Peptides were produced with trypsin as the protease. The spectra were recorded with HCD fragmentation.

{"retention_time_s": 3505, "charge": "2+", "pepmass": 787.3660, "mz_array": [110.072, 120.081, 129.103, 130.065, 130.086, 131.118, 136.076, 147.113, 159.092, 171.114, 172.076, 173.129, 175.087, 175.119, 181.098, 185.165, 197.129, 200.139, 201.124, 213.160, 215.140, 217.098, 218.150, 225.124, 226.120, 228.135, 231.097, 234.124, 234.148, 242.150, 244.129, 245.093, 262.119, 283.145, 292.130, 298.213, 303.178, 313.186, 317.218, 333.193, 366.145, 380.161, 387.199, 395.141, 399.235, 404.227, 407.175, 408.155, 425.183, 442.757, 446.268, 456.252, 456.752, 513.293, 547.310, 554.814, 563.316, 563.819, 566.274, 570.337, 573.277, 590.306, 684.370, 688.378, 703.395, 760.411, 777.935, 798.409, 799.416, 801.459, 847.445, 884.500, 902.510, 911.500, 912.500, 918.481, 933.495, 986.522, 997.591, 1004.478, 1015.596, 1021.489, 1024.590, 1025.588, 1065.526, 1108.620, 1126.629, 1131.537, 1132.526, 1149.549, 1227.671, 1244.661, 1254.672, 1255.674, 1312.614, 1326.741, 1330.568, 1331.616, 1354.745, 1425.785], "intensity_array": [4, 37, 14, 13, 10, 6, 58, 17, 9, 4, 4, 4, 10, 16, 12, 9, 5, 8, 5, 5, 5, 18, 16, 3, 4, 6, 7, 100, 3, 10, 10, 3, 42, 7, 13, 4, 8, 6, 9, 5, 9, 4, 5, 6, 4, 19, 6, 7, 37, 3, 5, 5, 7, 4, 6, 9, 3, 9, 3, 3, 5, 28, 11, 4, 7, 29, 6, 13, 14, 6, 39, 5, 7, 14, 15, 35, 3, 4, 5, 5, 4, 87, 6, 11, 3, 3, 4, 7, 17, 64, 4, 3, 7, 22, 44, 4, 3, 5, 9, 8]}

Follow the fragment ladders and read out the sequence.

The 2+ precursor ion, m/z 787.3660, has neutral mass 1572.717 Da.

y series (read from the C-terminus; start 19.018, water plus a proton):
y1 175.119: +156.101 = R
y2 303.178: +128.059 = Q
y3 404.227: +101.049 = T
y4 590.306: +186.079 = W
y5 703.395: +113.089 = L/I
y6 760.411: +57.016 = G
y7 847.445: +87.034 = S
y8 918.481: +71.036 = A
y9 1021.489: +103.008 = C
y10 1149.549: +128.060 = Q
y11 1312.614: +163.065 = Y
Delta (MH+ - last y): 261.11 = a gap that fits F + N (order open)

The b ions, taken from the N-terminus, build up from a proton (1.007):
b2 262.119: +261.112 = a gap that fits F + N (order open)
b3 425.183: +163.064 = Y

What the steps support is <261.112>YQCASGLWTQR; they leave the rest open. Read L as L or I.

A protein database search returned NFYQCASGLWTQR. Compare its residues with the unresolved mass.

- NF: calculated 261.111, observed 261.112
Calculated mass 1572.714 Da; observed 1572.717 Da.

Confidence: 99%
Peak assignments: {"imm(F)": 120.081, "imm(Y)": 136.076, "imm(W)": 159.092, "int(GL)": 171.114, "y1": 175.119, "a2": 234.124, "b2-17": 245.093, "b2": 262.119, "int(YQ)": 292.130, "y2": 303.178, "y3-17": 387.199, "int(YQC)": 395.141, "y3": 404.227, "b3-18": 407.175, "b3-17": 408.155, "b3": 425.183, "y10-18^2+": 566.274, "y4-17": 573.277, "y4": 590.306, "y5": 703.395, "y6": 760.411, "y7": 847.445, "y8": 918.481, "y9": 1021.489, "y10-18": 1131.537, "y10-17": 1132.526, "y10": 1149.549, "y11": 1312.614}